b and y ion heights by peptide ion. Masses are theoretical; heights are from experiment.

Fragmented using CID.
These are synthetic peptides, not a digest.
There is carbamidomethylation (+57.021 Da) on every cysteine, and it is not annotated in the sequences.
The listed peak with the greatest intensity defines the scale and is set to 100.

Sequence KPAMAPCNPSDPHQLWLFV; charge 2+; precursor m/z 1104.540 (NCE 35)
378.239 1 y(3)
428.233 1 b(4)
484.228 1 b(9)++
499.270 5 b(5)
564.318 1 y(4)
585.258 1 b(11)++
596.323 1 b(6)
669.846 1 y(11)++
677.402 1 y(5)
702.313 1 b(13)++
756.353 1 b(7)
766.343 6 b(14)++
805.461 2 y(6)
806.882 1 y(13)++
822.885 16 b(15)++
870.396 7 b(8)
890.927 1 y(15)++
942.520 1 y(7)
956.448 1 y(16)++
967.449 1 b(9)
1039.572 65 y(8)
1040.493 31 y(18)++
1054.481 3 b(10)
1154.599 1 y(9)
1169.508 100 b(11)
1241.631 1 y(10)
1266.561 1 b(12)
1338.684 5 y(11)
1403.620 5 b(13)
1452.727 1 y(12)
1531.678 5 b(14)
1612.758 1 y(13)
1644.762 4 b(15)
1709.810 8 y(14)
1780.848 1 y(15)
1830.841 1 b(16)
1911.888 1 y(16)
1943.926 1 b(17)
1982.925 1 y(17)

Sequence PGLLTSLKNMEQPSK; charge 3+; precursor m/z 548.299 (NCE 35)
155.081 2 b(2)
166.102 1 y(3)++
230.132 1 y(4)++
234.145 2 y(2)
268.166 22 b(3)
294.653 1 y(5)++
331.198 18 y(3)
360.173 1 y(6)++
381.250 10 b(4)
405.758 1 b(8)++
417.195 3 y(7)++
459.256 12 y(4)
462.779 5 b(9)++
481.242 14 y(8)++
482.297 8 b(5)
528.299 2 b(10)++
537.784 8 y(9)++
569.329 5 b(6)
581.300 8 y(10)++
588.299 14 y(5)
592.821 8 b(11)++
631.824 51 y(11)++
656.850 9 b(12)++
682.413 8 b(7)
688.366 33 y(12)++
705.376 2 b(13)++
719.339 16 y(6)
744.908 43 y(13)++
748.893 5 b(14)++
773.419 100 y(14)++
810.508 9 b(8)
833.382 39 y(7)
924.551 1 b(9)
961.477 4 y(8)
1055.592 1 b(10)
1074.561 1 y(9)
1161.593 1 y(10)
1184.634 1 b(11)
1262.641 1 y(11)
1312.693 1 b(12)

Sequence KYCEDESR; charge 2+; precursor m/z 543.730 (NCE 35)
175.119 4 y(1)
262.151 60 y(2)
291.123 1 b(4)++
292.166 8 b(2)
318.135 1 y(5)++
391.194 35 y(3)
398.151 2 y(6)++
413.158 1 b(6)++
452.196 3 b(3)
456.674 1 b(7)++
479.682 10 y(7)++
506.221 13 y(4)
581.239 4 b(4)
635.263 18 y(5)
696.266 25 b(5)
795.294 71 y(6)
825.308 44 b(6)
912.340 4 b(7)
958.357 100 y(7)